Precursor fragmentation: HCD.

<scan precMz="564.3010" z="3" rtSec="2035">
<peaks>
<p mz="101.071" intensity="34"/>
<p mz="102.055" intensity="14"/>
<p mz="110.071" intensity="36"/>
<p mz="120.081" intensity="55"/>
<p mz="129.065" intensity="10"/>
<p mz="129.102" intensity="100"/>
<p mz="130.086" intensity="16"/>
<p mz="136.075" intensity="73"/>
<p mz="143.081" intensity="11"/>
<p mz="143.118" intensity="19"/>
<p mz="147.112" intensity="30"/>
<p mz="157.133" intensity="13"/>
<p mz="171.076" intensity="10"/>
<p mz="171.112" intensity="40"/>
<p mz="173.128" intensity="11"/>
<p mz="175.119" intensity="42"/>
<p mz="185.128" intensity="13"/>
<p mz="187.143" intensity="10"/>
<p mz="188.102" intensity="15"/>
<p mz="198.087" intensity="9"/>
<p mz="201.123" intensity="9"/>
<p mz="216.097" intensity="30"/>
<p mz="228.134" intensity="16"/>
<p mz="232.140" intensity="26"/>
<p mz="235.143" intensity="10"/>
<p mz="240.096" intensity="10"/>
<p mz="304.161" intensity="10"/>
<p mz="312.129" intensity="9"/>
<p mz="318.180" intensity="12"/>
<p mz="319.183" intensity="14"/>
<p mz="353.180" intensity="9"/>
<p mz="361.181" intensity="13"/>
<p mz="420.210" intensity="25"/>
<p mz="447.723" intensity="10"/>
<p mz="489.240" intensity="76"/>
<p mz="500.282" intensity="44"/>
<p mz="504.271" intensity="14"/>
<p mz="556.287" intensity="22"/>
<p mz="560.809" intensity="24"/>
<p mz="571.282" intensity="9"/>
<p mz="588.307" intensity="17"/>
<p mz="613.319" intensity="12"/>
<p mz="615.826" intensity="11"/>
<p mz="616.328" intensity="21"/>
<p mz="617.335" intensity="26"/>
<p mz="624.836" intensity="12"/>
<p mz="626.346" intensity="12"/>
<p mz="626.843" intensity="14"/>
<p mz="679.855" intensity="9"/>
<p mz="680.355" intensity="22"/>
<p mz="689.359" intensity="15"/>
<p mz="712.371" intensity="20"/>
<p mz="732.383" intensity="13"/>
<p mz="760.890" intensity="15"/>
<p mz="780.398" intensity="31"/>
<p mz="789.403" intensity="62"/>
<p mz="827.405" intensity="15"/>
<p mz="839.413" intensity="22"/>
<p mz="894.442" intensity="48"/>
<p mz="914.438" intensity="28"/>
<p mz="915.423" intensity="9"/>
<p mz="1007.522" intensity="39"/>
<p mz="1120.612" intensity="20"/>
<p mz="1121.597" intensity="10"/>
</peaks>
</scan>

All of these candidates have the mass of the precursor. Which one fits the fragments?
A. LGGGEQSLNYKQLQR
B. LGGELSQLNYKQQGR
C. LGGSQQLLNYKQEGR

C fits best. Series b and y, matched ions: 6 for A, 7 for B and 19 for C.

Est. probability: 0.99
Identified fragments: {"imm Q": 101.071, "imm E": 102.055, "imm Y": 136.075, "a2": 143.118, "b2": 171.112, "y1": 175.119, "internal SQ-CO": 188.102, "internal SQ-H2O": 198.087, "internal SQ": 216.097, "b3": 228.134, "y2": 232.140, "y3": 361.181, "y7++": 447.723, "y4": 489.240, "y8++": 504.271, "y9++": 560.809, "b6": 571.282, "y10-H2O++": 615.826, "y10-NH3++": 616.328, "y5": 617.335, "y10++": 624.836, "y11-H2O++": 679.855, "y11-NH3++": 680.355, "y12++": 732.383, "y13++": 760.890, "y6": 780.398, "y14++": 789.403, "y7": 894.442, "y8": 1007.522, "y9": 1120.612}